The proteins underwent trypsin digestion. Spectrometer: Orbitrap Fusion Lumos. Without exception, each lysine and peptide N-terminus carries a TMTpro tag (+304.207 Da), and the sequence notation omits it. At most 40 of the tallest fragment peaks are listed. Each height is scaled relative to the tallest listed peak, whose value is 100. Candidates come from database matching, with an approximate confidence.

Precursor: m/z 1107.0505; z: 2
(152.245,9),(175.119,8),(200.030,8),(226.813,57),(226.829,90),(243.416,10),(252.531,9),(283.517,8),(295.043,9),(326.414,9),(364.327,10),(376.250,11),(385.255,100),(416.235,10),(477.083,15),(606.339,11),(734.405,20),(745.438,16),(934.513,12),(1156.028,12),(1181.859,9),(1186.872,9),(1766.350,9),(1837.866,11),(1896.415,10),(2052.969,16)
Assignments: y1+ at 175.119, b1+ at 376.250, y3+ at 385.255, b3+ at 606.339, b4+ at 734.405, b6+ at 934.513, y16+ at 1837.866
Assignment: ATEQLSSMEMMAVDPLR (confidence 0.90)
Modifications: only the fixed ones; Calculated monoisotopic mass: 2212.0863 Da; Precursor error: +0.1 ppm; Intensity explained: 35%; Bonds covered: 6 of 16; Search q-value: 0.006